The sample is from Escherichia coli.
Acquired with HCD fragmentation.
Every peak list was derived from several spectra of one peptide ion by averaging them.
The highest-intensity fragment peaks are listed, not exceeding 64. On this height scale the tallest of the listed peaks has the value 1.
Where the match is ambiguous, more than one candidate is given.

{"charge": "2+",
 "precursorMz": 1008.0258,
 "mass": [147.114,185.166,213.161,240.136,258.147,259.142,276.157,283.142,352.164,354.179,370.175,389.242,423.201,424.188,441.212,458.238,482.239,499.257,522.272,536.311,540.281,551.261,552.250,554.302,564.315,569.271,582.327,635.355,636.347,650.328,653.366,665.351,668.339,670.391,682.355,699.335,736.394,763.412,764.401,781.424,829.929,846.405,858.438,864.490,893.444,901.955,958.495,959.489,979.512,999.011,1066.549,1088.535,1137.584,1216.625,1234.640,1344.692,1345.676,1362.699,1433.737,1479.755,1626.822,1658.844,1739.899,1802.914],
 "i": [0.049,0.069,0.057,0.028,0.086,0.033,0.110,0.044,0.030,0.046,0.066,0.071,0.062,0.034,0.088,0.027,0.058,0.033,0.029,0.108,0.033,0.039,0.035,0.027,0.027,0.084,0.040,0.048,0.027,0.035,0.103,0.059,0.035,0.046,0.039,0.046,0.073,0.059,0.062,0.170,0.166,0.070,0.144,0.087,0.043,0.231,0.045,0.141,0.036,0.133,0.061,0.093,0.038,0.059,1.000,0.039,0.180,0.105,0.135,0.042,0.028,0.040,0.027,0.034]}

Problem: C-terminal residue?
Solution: Lysine, K.

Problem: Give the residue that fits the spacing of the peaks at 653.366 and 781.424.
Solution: The separation is 128.058, consistent with glutamine (Q) at residue mass 128.059.

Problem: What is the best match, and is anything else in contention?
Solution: VLSGPQAQPASDKAEFIEK, 99%

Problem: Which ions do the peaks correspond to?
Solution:
- y1, 147.11
- a2, 185.17
- b2, 213.16
- y2-H2O, 258.15
- y2, 276.16
- int GPQ, 283.14
- int GPQA, 354.18
- int SGPQ, 370.18
- y3, 389.24
- int PASDK, 499.26
- int PQAQP, 522.27
- y4, 536.31
- b6-H2O, 564.32
- b6, 582.33
- b7-H2O, 635.36
- b7, 653.37
- y5, 665.35
- y6, 736.39
- b8-H2O, 763.41
- b8-NH3, 764.40
- b8, 781.42
- y15 2+, 829.93
- y16 2+, 858.44
- y7, 864.49
- y17-NH3 2+, 893.44
- y17 2+, 901.96
- y18 2+, 958.50
- y8, 979.51
- y9, 1066.55
- y10, 1137.58
- y11-H2O, 1216.63
- y11, 1234.64
- y12-H2O, 1344.69
- y12-NH3, 1345.68
- y12, 1362.70
- y13, 1433.74
- b15, 1479.76
- b16, 1626.82
- y15, 1658.84
- b17, 1739.90
- y17, 1802.91

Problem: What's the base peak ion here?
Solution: m/z 1234.640 is labelled y11, which refers to the last 11 residues (PASDKAEFIEK), charge 1+.

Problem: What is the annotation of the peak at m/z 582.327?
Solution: At m/z 582.327: b6, corresponding to the first 6 residues (VLSGPQ), charge 1+.